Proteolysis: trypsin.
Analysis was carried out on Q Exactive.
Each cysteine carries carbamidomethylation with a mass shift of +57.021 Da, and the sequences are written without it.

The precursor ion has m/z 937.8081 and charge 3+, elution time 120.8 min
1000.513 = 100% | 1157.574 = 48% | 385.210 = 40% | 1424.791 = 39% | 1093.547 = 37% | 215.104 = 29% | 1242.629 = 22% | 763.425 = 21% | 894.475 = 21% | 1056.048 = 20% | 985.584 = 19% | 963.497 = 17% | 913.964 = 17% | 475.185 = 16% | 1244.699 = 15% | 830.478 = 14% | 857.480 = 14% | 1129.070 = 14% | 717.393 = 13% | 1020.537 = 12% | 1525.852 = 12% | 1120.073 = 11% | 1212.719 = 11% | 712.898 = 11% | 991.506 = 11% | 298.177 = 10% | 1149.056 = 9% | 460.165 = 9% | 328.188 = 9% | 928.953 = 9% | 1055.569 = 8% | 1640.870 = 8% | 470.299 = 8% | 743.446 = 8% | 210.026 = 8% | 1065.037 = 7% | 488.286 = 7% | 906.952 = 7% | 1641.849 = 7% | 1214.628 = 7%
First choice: DVIGLGAGEPDFDTPDNIKNAAIEAIR, probability 99%
PTMs: none
Monoisotopic mass: 2810.4087 Da
Precursor error: -2.2 ppm
Share of listed intensity explained: 74%
Backbone bonds with an ion: 17 of 26
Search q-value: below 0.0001
Peaks accounted for:
1000.513 = 100% (y18++) | 1157.574 = 48% (y22++) | 385.210 = 40% (b4+) | 1424.791 = 39% (y13+) | 1093.547 = 37% (y20++) | 215.104 = 29% (b2+) | 1242.629 = 22% (y24++) | 763.425 = 21% (y14++) | 894.475 = 21% (y16++) | 1056.048 = 20% (none) | 985.584 = 19% (y9+) | 963.497 = 17% (none) | 913.964 = 17% (none) | 475.185 = 16% (int(PDFD)) | 1244.699 = 15% (none) | 830.478 = 14% (none) | 857.480 = 14% (y8+) | 1129.070 = 14% (y21++) | 717.393 = 13% (none) | 1020.537 = 12% (none) | 1525.852 = 12% (y14+) | 1120.073 = 11% (y21-H2O++) | 1212.719 = 11% (y11+) | 712.898 = 11% (y13++) | 991.506 = 11% (y18-H2O++) | 298.177 = 10% (none) | 1149.056 = 9% (y22-NH3++) | 460.165 = 9% (none) | 328.188 = 9% (b3+) | 928.953 = 9% (none) | 1055.569 = 8% (none) | 1640.870 = 8% (y15+) | 470.299 = 8% (none) | 743.446 = 8% (y7+) | 210.026 = 8% (none) | 1065.037 = 7% (y19++) | 488.286 = 7% (y4+) | 906.952 = 7% (none) | 1641.849 = 7% (none) | 1214.628 = 7% (none)